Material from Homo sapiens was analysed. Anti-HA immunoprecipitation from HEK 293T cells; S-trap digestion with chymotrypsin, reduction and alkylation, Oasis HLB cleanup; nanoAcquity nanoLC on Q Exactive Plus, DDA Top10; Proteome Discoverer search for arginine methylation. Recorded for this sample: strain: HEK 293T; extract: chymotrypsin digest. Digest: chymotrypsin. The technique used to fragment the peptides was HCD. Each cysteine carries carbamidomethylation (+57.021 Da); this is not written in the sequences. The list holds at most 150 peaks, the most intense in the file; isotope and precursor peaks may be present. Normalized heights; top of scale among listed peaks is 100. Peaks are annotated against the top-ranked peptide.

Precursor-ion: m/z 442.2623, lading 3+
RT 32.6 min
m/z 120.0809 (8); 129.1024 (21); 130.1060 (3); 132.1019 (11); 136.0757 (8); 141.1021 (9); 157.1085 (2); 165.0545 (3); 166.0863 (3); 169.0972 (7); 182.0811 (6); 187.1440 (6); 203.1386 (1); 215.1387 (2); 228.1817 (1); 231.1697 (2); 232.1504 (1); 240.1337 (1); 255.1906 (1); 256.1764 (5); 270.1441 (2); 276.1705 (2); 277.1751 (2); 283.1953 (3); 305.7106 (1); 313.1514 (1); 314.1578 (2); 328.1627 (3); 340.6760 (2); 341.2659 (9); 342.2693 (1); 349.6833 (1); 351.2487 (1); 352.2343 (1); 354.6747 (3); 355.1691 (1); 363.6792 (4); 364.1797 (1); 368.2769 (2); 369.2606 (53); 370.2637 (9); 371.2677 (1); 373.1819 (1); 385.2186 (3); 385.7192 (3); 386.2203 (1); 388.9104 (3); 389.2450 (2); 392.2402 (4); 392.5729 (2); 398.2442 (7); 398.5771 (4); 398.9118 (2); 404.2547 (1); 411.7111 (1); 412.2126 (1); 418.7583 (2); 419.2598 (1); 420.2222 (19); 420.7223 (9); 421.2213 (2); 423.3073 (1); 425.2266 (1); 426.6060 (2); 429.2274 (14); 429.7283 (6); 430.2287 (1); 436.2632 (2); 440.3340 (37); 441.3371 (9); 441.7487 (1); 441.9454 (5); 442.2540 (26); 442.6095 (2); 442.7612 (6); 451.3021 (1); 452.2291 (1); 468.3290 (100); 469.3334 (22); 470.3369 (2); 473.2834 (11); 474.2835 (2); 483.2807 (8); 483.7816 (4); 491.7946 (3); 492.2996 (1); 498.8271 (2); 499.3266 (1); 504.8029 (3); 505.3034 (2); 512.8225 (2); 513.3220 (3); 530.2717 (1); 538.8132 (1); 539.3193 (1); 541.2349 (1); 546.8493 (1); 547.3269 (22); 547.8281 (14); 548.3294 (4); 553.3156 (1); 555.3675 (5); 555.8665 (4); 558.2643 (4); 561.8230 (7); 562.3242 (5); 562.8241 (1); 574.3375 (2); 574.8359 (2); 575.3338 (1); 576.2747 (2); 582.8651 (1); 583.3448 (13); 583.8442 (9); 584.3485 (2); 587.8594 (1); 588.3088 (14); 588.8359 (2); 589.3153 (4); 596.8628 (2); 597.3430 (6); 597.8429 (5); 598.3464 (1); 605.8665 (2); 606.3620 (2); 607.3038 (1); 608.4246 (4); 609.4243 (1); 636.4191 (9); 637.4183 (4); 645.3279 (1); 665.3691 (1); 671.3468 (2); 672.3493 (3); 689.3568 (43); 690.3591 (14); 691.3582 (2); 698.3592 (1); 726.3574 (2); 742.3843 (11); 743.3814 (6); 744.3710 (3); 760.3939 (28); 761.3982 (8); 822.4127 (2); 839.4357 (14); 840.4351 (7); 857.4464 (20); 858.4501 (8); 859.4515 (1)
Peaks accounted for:
| m/z | ion |
|---|---|
| 120.08 | b2-NH3 2+ |
| 132.10 | y1 |
| 141.10 | int(PA-CO) |
| 169.10 | int(PA) |
| 203.14 | y2 |
| 228.18 | a2 |
| 256.18 | b2 |
| 270.14 | int(PAT) |
| 283.20 | b5 2+ |
| 341.27 | a3 |
| 342.27 | a3 isotope |
| 351.25 | b3-H2O |
| 352.23 | b3-NH3 |
| 369.26 | b3 |
| 370.26 | b3 isotope |
| 371.27 | b3 2nd isotope |
| 373.18 | int(TDR) |
| 420.22 | y8-H2O 2+ |
| 420.72 | y8-H2O 2+ isotope |
| 421.22 | y8-H2O 2+ 2nd isotope |
| 429.23 | y8 2+ |
| 429.73 | y8 2+ isotope |
| 430.23 | y8 2+ 2nd isotope |
| 440.33 | a4 |
| 441.34 | a4 isotope |
| 451.30 | b4-NH3 |
| 468.33 | b4 |
| 469.33 | b4 isotope |
| 470.34 | b4 2nd isotope |
| 473.28 | y4 |
| 474.28 | y4 isotope |
| 504.80 | b9 2+ |
| 505.30 | b9 2+ isotope |
| 561.82 | b10 2+ |
| 562.32 | b10 2+ isotope |
| 562.82 | b10 2+ 2nd isotope |
| 588.31 | y5 |
| 589.32 | y5 isotope |
| 597.34 | b11 2+ |
| 597.84 | b11 2+ isotope |
| 598.35 | b11 2+ 2nd isotope |
| 608.42 | a6 |
| 609.42 | a6 isotope |
| 636.42 | b6 |
| 637.42 | b6 isotope |
| 671.35 | y6-H2O |
| 689.36 | y6 |
| 690.36 | y6 isotope |
| 691.36 | y6 2nd isotope |
| 742.38 | y7-H2O |
| 743.38 | y7-H2O isotope |
| 760.39 | y7 |
| 761.40 | y7 isotope |
| 839.44 | y8-H2O |
| 840.44 | y8-H2O isotope |
| 857.45 | y8 |
| 858.45 | y8 isotope |
| 859.45 | y8 2nd isotope |
Proposed sequence: RVLVPATDRNAL
Certainty: 0.99
PTMs: none
Formula: C57H101N19O17
Calculated monoisotopic mass: 1323.7623 Da
Precursor mass error: +2.1 ppm
Intensity explained: 66%
Backbone bonds with an ion: 10 of 11
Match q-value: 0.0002